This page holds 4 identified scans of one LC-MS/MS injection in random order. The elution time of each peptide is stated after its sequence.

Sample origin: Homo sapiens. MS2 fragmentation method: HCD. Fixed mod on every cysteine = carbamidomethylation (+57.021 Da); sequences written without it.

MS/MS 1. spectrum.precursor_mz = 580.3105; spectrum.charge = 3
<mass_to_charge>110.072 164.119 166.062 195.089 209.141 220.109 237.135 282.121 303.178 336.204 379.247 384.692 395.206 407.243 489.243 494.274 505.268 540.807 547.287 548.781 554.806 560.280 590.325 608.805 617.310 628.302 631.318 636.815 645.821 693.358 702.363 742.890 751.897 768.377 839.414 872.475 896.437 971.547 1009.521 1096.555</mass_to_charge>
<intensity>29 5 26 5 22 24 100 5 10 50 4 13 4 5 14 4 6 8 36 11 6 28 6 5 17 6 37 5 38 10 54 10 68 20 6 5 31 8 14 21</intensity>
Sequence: VHVIGHSLGAHAAGEAGR, probability 99%
Annotation:
303.178 y3
489.243 y5
560.280 y6
631.318 y7
768.377 y8
384.692 y8(2+)
839.414 y9
896.437 y10
1009.521 y11
505.268 y11(2+)
1096.555 y12
548.781 y12(2+)
617.310 y13(2+)
645.821 y14(2+)
702.363 y15(2+)
751.897 y16(2+)
547.287 y17(3+)
237.135 b2
336.204 b3
971.547 b10
554.806 b11(2+)
590.325 b12(2+)
636.815 y14-18(2+)
693.358 y15-18(2+)
742.890 y16-18(2+)
209.141 a2
195.089 internal-GH
282.121 internal-GHS
395.206 internal-IGHS
407.243 internal-HVIG
110.072 H immonium
tR = 24.2 min

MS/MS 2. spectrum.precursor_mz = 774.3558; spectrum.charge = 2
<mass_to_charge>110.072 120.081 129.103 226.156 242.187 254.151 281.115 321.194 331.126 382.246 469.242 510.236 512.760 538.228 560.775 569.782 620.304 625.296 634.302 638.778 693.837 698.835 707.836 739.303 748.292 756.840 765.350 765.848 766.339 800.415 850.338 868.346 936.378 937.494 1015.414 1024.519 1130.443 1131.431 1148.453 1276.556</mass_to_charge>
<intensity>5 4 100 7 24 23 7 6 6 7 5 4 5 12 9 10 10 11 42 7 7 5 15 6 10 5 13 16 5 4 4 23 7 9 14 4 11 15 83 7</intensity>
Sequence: GTLKPDSTHSNEFD, probability 99%
Annotation:
281.115 y2
748.292 y6
936.378 y8
1148.453 y10
1276.556 y11
638.778 y11(2+)
800.415 b8
469.242 b9(2+)
1024.519 b10
512.760 b10(2+)
569.782 b11(2+)
634.302 b12(2+)
707.836 b13(2+)
1130.443 y10-18
1131.431 y10-17
254.151 b3-18
382.246 b4-18
560.775 b11-18(2+)
625.296 b12-18(2+)
698.835 b13-18(2+)
765.350 p-18(2+)
765.848 p-17(2+)
226.156 internal-KP
242.187 internal-LK
331.126 internal-SNE
538.228 internal-PDSTH
110.072 H immonium
120.081 F immonium
tR = 26.2 min

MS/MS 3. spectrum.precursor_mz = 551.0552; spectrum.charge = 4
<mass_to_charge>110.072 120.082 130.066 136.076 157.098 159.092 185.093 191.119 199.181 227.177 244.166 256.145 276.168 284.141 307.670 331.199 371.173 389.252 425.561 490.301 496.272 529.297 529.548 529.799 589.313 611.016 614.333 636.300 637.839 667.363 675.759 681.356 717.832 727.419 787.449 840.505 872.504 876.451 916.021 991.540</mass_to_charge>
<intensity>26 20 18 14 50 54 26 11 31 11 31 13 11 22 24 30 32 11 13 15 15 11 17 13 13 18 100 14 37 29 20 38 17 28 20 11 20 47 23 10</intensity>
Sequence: SPWSGITERPLHILPWSPK, probability 99%
Annotation:
244.166 y2
331.199 y3
614.333 y5
307.670 y5(2+)
727.419 y6
840.505 y7
787.449 y13(2+)
872.504 y15(2+)
916.021 y16(2+)
611.016 y16(3+)
529.297 y18(4+)
185.093 b2
371.173 b3
681.356 b12(2+)
157.098 a2
199.181 internal-IL-28
227.177 internal-IL
256.145 internal-PW-28
284.141 internal-PW
110.072 H immonium
159.092 W immonium
529.548 y18(4+) iso1
529.799 y18(4+) iso2
tR = 56.9 min

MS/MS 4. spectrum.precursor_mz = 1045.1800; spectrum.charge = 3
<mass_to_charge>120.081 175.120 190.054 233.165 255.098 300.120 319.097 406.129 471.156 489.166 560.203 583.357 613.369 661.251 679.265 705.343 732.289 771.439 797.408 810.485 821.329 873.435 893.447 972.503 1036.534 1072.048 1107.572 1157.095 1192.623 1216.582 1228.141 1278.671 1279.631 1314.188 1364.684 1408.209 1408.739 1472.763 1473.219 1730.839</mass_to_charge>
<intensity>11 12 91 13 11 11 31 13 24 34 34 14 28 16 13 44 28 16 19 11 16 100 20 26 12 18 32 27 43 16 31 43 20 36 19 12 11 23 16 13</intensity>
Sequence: [Acetyl]-M[Oxidation]ESTATAAVAAELVSADKIEDVPAPSTSADK, probability 99%
Annotation:
705.343 y7
873.435 y9
972.503 y10
1216.582 y12
1730.839 y17
1036.534 y20(2+)
1072.048 y21(2+)
1107.572 y22(2+)
1157.095 y23(2+)
1192.623 y24(2+)
1228.141 y25(2+)
1278.671 y26(2+)
1314.188 y27(2+)
1364.684 y28(2+)
1408.209 y29(2+)
1472.763 y30(2+)
190.054 b1
319.097 b2
406.129 b3
679.265 b6
821.329 b8
255.098 b2-64
489.166 b4-18
560.203 b5-18
661.251 b6-18
732.289 b7-18
tR = 59.2 min